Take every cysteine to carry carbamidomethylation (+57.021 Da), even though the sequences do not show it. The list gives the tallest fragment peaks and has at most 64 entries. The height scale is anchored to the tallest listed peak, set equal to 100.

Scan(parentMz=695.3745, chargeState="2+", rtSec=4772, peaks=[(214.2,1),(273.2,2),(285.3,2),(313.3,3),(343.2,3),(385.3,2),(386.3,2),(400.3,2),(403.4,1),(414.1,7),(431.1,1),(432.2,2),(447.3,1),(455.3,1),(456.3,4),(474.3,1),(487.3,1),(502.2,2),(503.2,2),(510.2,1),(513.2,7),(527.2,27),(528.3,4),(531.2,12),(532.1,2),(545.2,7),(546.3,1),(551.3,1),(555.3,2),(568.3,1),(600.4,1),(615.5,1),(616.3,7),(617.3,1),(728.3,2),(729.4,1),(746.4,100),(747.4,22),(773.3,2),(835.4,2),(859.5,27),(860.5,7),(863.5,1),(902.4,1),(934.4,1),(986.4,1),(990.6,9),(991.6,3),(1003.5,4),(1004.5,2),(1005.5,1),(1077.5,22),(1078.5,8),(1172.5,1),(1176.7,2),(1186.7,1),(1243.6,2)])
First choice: AAAVSMIPTTTGAAK
How sure: 0.99
Chemical formula: C59H104N16O20S
Monoisotopic mass: 1388.7334 Da
Precursor mass error: +0.8 ppm
Marked peaks:
mz,ion
447.3,y5
746.4,y8
859.5,y9
990.6,y10
1077.5,y11
313.3,b4
531.2,b6
1243.6,b14
513.2,b6-H2O
616.3,a7
532.1,b6 iso1
747.4,y8 iso1
860.5,y9 iso1
991.6,y10 iso1
1078.5,y11 iso1

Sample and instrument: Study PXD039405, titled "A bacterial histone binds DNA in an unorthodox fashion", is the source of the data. The sample: organism: Bdellovibrio bacteriovorus; material: cells; extract: sucrose gradient top fraction (soluble cytosolic proteins); method: LTQ Orbitrap Velos, CID, 120 min stepped gradient. Enzymatic digestion was performed using trypsin. Fragmented using CID. The fragment scans are low resolution (about ±0.5 m/z).